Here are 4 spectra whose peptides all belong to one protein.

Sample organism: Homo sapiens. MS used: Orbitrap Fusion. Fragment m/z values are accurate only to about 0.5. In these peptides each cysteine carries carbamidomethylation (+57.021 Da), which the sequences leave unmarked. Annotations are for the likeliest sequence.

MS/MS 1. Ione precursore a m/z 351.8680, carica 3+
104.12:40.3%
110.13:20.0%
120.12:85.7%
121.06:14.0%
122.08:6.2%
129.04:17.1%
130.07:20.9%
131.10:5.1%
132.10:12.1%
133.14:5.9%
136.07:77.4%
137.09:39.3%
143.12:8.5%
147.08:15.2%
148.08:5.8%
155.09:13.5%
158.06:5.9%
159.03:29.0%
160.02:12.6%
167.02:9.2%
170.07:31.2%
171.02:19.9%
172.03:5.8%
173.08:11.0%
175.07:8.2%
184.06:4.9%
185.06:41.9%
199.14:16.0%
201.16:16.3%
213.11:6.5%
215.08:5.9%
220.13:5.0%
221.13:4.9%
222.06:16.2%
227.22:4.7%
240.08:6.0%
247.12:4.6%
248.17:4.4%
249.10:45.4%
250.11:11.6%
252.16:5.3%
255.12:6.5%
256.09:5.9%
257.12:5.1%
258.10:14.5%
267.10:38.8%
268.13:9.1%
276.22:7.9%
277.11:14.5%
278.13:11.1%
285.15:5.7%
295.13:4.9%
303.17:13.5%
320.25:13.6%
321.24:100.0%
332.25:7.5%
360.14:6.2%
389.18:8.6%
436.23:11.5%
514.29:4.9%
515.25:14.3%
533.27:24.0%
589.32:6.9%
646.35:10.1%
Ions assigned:
185.06 y1+
321.24 y2+
436.23 y3+
533.27 y4+
646.35 y5+
295.13 b2+
167.02 y1-H2O+
303.17 y2-H2O+
277.11 b2-H2O+
267.10 a2+ or y4++
104.12 Imm-M
136.07 Imm-Y
Call: MYLLPDK[Label:13C(6)15N(2)]R[Label:13C(6)15N(4)] (almost certain)

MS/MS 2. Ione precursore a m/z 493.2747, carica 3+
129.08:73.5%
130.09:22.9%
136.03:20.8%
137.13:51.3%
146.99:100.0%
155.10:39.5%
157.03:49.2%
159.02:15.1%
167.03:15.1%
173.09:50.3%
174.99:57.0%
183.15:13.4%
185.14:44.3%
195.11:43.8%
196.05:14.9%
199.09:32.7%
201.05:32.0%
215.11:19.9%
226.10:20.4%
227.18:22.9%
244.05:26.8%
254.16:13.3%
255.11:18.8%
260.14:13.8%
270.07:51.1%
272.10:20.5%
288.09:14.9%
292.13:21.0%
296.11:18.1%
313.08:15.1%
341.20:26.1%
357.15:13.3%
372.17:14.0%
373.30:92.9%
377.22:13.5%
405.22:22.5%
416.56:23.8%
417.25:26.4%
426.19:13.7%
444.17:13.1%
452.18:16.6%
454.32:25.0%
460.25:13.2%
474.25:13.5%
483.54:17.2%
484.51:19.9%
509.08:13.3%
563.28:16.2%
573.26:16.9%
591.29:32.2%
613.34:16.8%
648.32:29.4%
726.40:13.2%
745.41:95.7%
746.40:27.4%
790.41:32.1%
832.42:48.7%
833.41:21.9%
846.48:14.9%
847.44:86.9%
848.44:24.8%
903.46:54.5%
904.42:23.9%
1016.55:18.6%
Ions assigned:
155.10 y1+
254.16 y2+
341.20 y3+
454.32 y4+
591.29 y5+
648.32 y6+
745.41 y7+
373.30 y7++
832.42 y8+
416.56 y8++
903.46 y9+
452.18 y9++
1016.55 y10+
509.08 y10++
174.99 b2+
137.13 y1-H2O+
573.26 y5-H2O+
157.03 b2-H2O+
244.05 b3-H2O+
146.99 a2+
444.17 b5-H2O+ or b10++
746.40 y7+ isotope
833.41 y8+ isotope
904.42 y9+ isotope
Call: SSSSLLASPGHISVK[Label:13C(6)15N(2)] (almost certain)

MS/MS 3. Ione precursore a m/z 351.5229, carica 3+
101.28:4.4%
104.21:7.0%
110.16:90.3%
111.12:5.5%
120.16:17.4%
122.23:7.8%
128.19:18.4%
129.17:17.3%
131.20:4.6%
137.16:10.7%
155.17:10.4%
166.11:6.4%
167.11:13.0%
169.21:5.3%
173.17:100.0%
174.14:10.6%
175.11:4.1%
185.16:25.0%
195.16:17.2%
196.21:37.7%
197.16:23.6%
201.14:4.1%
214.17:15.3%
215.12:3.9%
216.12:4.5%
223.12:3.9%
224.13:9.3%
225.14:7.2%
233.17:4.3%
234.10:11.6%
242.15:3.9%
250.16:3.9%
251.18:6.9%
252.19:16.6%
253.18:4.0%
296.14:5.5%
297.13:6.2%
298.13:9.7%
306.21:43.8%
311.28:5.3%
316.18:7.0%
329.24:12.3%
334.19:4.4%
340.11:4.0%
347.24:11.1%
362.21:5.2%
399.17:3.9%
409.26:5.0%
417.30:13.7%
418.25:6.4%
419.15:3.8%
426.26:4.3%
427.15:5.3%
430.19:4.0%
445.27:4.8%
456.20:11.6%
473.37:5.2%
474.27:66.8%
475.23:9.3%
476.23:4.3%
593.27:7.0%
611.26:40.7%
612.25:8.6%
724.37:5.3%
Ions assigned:
185.16 y1+
316.18 y2+
417.30 y3+
474.27 y4+
611.26 y5+
306.21 y5++
724.37 y6+
201.14 b2+
329.24 b3+
167.11 y1-H2O+
173.17 a2+
298.13 y2-H2O+ or y5-NH3++
104.21 Imm-M
110.16 Imm-H
475.23 y4+ isotope
612.25 y5+ isotope
Call: SIQIHGTMR[Label:13C(6)15N(4)] (almost certain)

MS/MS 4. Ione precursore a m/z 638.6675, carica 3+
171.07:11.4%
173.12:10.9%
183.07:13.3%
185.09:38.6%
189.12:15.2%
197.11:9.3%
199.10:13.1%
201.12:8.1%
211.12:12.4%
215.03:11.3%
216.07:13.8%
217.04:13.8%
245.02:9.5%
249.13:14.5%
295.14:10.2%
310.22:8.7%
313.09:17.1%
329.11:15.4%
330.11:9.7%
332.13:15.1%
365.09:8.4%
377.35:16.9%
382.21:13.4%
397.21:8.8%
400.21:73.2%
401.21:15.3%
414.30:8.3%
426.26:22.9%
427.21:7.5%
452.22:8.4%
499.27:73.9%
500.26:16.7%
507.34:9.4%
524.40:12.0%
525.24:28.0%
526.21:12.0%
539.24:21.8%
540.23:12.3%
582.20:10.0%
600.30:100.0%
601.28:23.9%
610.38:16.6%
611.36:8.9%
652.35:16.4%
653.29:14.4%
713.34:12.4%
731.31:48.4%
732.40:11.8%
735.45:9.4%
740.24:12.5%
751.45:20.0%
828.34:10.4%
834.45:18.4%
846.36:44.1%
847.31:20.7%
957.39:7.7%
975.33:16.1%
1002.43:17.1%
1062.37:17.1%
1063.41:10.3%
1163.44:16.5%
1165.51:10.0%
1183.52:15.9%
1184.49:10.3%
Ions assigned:
185.09 y1+
313.09 y2+
400.21 y3+
499.27 y4+
600.30 y5+
731.31 y6+
846.36 y7+
975.33 y8+
1062.37 y9+
1163.44 y10+
197.11 b2+
310.22 b3+
397.21 b4+
525.24 b5+
751.45 b7+
1183.52 b11+
295.14 y2-H2O+
713.34 y6-H2O+
828.34 y7-H2O+
957.39 y8-H2O+
834.45 b8-H2O+
1165.51 b11-H2O+
610.38 a6+
582.20 y10++ or y5-H2O+
401.21 y3+ isotope
500.26 y4+ isotope
526.21 b5+ isotope
601.28 y5+ isotope
732.40 y6+ isotope
847.31 y7+ isotope
1063.41 y9+ isotope
1184.49 b11+ isotope
Call: VPLSQLLTSEDMTVSQR[Label:13C(6)15N(4)] (almost certain)

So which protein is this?
Extended synaptotagmin-2 (ESYT2, A0FGR8).

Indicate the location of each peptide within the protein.
SIQIHGTMR (293-301), VPLSQLLTSEDMTVSQR (618-634), SSSSLLASPGHISVK (736-750), MYLLPDKR (827-834).

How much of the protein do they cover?
49 of 921 residues (5%).